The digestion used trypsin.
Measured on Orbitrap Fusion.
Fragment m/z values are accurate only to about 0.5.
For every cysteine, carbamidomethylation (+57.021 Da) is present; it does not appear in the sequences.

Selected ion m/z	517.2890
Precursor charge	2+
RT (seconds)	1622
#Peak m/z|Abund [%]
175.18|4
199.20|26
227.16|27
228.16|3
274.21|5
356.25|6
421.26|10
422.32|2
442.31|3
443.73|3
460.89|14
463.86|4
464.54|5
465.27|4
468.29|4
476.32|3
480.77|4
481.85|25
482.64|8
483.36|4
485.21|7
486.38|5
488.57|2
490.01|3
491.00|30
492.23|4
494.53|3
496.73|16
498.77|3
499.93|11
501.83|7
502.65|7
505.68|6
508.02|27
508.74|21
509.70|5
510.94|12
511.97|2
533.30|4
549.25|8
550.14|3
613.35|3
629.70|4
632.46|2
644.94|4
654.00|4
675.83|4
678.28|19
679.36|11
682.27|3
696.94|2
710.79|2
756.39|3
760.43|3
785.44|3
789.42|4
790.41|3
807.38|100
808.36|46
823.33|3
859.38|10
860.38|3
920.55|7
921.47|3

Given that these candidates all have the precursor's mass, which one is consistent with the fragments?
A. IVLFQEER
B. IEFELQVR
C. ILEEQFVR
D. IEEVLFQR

C fits best.

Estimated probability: 99%
Identified fragments: y1 (175.18), a2 (199.20), b2 (227.16), y2 (274.21), b3 (356.25), y3 (421.26), y3 M+1 (422.32), y7^2 (460.89), b4 (485.21), p-H2O^2 (508.02), y4 (549.25), y4 M+1 (550.14), b5 (613.35), y5 (678.28), y5 M+1 (679.36), b6 (760.43), y6-H2O (789.42), y6 (807.38), y6 M+1 (808.36), b7 (859.38), b7 M+1 (860.38), y7 (920.55), y7 M+1 (921.47)